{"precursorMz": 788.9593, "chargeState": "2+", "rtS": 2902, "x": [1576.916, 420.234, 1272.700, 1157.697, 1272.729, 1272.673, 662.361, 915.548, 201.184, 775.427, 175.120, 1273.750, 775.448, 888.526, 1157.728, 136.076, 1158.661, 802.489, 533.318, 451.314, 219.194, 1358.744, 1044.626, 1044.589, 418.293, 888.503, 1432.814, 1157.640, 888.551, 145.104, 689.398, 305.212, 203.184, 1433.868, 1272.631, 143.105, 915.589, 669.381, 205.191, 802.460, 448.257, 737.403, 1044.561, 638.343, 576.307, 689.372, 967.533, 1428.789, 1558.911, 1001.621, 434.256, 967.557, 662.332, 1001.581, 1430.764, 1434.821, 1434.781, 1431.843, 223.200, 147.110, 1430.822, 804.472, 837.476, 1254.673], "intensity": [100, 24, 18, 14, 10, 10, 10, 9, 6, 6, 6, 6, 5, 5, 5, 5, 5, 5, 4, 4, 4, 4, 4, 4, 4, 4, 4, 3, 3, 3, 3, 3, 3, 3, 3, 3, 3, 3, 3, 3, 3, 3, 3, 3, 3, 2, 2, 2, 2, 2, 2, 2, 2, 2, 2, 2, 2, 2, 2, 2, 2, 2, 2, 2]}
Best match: (+304.21)-DLELLIQTATR (0.99)
Modified residues: an iTRAQ 8-plex tag on the N-terminus
Formula: C62[13C]7H121N18[15N]O22
Theoretical neutral mass: 1575.9139 Da
Precursor mass error: -6.2 ppm
Intensity explained: 53%
From protein: Nucleobindin-1 (NUCB1, A0ABI8A8E5)
Location: 157-167
Neutral mass: 1575.904 Da
Residues the ladder does not order: T8-T10
Fragment annotation: y(1)+ (175.120), intact tag (305.212), b(1)+ (420.234), y(4)+ (448.257), b(2)+ (533.318), y(5)+ (576.307), b(3)+ (662.361), y(6)+ (689.398), b(4)+ (775.448), y(7)+ (802.489), b(5)+ (888.526), y(8)+ (915.548), b(6)+ (1001.621), y(9)+ (1044.589), y(10)+ (1157.697), p+ (1576.916)

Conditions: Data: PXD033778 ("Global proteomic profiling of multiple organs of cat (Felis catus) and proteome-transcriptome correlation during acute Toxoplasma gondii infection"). Species sampled: Felis catus. The sample: time: 7 days post-infection. Digestion was done with trypsin. MS instrument: TripleTOF 5600.